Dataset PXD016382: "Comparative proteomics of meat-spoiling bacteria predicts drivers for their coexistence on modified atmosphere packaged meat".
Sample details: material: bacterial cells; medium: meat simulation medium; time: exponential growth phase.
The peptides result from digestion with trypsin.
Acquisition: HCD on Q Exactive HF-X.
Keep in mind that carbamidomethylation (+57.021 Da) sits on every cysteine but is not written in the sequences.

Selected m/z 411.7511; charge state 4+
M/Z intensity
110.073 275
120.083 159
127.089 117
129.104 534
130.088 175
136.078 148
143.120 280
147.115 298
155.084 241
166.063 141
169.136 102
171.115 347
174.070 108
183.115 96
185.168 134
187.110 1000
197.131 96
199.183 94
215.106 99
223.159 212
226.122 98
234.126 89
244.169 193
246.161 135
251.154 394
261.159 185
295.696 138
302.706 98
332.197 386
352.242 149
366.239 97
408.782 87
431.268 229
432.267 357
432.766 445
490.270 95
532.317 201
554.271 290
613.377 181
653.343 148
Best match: IHGKPVVINGPTVANK
P(correct): 90%
Modified residues: none
Formula: C74H126N22O20
Precursor error: +14.2 ppm
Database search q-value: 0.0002
Source protein: ABC transporter ATP-binding protein (RAK27_09340, A0AAW9K6I4)
Taxon: Carnobacterium maltaromaticum
Order taken from the database: I1-H2, G3-V7, I8-P11
Explained peaks: 110.073 = imm H, 129.104 = y1-18, 130.088 = y1-17, 147.115 = y1, 223.159 = a2, 251.154 = b2, 261.159 = y2, 332.197 = y3, 366.239 = b7^2, 431.268 = y4, 532.317 = y5